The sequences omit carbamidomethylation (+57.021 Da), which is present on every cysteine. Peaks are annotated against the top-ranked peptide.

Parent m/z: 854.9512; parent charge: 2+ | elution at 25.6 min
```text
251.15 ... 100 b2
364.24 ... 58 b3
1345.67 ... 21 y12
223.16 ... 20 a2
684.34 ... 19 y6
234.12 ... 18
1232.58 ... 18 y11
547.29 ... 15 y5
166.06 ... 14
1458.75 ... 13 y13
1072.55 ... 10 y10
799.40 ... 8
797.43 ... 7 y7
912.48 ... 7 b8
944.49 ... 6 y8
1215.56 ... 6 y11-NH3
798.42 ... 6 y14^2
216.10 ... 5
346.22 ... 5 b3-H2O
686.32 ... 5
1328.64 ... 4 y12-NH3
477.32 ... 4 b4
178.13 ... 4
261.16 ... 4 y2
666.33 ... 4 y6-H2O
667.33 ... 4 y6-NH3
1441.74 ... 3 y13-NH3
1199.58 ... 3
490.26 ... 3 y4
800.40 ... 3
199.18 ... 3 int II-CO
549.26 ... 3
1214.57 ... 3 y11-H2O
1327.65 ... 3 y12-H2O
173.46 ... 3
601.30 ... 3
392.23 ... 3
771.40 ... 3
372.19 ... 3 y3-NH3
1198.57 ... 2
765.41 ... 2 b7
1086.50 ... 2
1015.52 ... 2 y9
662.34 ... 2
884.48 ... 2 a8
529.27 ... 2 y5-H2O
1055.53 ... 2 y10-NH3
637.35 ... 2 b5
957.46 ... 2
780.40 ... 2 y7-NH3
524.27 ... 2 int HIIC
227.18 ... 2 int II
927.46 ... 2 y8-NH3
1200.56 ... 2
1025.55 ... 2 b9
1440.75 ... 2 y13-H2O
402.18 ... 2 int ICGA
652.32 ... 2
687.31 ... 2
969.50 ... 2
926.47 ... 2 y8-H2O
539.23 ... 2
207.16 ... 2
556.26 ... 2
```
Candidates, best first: {"LHIICGAFLHGTQNK": "99%"}
PTMs: only the fixed ones | Theoretical neutral mass: 1707.8879 Da | Precursor error: -0.0 ppm | Bonds covered: 12 of 14 | Neutral mass: 1707.888 Da

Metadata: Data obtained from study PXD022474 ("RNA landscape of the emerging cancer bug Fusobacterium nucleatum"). Organism of origin: Fusobacterium nucleatum subsp. nucleatum ATCC 23726. The sample: strain: ATCC 23726. The protease used was trypsin. Peptides were fragmented with HCD and the spectra were recorded on Orbitrap Fusion.